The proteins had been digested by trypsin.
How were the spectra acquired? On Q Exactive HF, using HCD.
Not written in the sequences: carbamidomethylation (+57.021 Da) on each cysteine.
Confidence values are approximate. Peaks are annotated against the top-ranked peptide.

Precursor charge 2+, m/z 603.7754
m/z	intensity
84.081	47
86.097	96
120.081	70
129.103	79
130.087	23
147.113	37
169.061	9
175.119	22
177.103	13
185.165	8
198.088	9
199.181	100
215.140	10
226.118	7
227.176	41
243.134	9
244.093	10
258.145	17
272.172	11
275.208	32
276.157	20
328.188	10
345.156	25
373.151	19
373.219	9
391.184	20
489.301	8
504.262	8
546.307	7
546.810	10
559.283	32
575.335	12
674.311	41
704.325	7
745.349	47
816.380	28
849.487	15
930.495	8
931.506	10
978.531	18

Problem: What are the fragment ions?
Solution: 120.081 (immonium F), 169.061 (b2-H2O), 175.119 (y1), 244.093 (b3), 272.172 (y2), 373.151 (b4-H2O), 373.219 (y3), 559.283 (y5), 674.311 (y6), 745.349 (y7), 816.380 (y8)

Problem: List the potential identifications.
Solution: EGGFAADGETPR, 99%

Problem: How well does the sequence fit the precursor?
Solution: Error +4.1 ppm vs. calculated m/z 603.7729.

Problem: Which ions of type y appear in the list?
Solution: y1, y2, y3, y5, y6, y7 and y8.

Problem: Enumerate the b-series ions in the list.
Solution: b3.